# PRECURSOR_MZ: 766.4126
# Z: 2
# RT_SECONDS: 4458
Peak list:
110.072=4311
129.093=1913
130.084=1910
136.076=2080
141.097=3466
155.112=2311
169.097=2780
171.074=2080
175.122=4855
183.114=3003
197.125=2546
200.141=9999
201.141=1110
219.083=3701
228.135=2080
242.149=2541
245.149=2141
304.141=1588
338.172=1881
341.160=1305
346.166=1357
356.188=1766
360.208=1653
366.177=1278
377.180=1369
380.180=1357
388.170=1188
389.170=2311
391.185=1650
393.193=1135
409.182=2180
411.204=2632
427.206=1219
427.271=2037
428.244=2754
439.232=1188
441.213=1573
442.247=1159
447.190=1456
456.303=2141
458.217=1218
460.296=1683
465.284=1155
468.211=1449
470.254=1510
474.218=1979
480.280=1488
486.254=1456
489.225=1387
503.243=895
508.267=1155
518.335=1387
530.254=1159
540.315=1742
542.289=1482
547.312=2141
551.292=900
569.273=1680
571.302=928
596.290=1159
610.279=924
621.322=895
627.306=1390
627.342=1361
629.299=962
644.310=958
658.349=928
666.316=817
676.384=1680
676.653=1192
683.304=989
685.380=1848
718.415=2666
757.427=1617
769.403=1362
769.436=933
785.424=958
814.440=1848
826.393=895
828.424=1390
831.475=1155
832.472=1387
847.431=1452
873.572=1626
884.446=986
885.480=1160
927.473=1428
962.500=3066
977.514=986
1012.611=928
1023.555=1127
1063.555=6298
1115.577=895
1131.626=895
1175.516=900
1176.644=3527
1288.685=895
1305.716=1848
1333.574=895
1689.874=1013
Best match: NIQLTMNGLSTALR
Estimated probability: 0.99
Could also be: none in contention
PTMs: none; Elemental formula: C64H114N20O21S; Mass error: -5.3 ppm; Explained intensity: 22%; Backbone bonds with an ion: 8 of 13; Protein: Phosphoenolpyruvate carboxylase (ppc, P12880); Location: 903-916; Protein's organism: Corynebacterium glutamicum; Measured neutral mass: 1530.811 Da; Residues whose order the peaks leave open: N1-I2, N7-L9, T11-L13
Interpreted peaks: y1 at 175.122 | a2 at 200.141 | b2 at 228.135 | b3 at 356.188 | y4 at 460.296 | y5 at 547.312 | y8-NH3 at 814.440 | y8 at 831.475 | y9 at 962.500 | y10 at 1063.555 | y11 at 1176.644

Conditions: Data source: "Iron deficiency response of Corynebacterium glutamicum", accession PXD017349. Sample from Corynebacterium glutamicum ATCC 13032. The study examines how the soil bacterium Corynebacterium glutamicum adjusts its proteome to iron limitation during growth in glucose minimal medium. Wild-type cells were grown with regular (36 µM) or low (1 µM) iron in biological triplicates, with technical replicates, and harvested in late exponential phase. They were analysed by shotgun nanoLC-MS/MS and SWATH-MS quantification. Conditions of this sample: strain: ATCC 13032; genotype: wild type; material: cells; medium: glucose minimal medium; time: late exponential phase; treatment: regular iron; dose: 36 µM iron. The proteins underwent trypsin digestion. The experiment used TripleTOF 6600 as its mass spectrometer.